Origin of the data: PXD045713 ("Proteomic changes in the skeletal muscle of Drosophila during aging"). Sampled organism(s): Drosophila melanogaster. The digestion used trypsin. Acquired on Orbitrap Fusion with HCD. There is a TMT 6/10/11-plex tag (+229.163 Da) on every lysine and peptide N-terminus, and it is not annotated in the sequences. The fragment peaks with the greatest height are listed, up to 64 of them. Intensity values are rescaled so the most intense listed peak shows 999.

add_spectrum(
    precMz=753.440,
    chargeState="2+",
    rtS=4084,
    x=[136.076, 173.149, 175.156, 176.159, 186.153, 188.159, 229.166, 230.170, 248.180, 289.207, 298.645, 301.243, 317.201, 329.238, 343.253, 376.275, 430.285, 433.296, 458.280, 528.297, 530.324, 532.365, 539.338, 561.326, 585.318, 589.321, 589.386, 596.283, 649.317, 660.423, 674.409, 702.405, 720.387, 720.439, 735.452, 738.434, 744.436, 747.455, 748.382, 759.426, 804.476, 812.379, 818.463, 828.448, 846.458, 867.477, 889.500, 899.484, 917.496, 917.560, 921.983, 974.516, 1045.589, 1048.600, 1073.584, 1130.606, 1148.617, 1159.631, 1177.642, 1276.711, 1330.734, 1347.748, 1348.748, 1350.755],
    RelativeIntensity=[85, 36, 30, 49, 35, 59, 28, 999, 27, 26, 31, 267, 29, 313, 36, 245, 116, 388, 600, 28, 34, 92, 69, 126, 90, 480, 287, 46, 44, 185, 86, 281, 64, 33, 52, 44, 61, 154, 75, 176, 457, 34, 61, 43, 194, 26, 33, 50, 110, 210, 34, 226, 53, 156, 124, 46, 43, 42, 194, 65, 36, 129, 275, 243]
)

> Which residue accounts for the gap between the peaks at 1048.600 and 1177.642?
The interval measures 129.042 and matches glutamate (E), residue mass 129.043.

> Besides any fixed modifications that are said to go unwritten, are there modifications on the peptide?
Modifications to report: none.

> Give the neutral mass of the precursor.
1504.865 Da, where the mass equals 2 times (m/z − 1.00728).

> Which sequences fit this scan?
VEMLGSAGVGK
Estimated probability: 99%

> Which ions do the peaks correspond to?
tag ion	230.170
a1	301.243
b1	329.238
y1	376.275
a2	430.285
y2	433.296
b2	458.280
y3	532.365
a3	561.326
b3	589.321
y4	589.386
y5	660.423
a4	674.409
b4	702.405
precursor-H2O(2+)	744.436
y6	747.455
b5	759.426
y7	804.476
a6	818.463
b6-H2O	828.448
b6	846.458
a7	889.500
b7-H2O	899.484
b7	917.496
y8	917.560
b8	974.516
a9	1045.589
y9	1048.600
b9	1073.584
b10	1130.606
y10-H2O	1159.631
y10	1177.642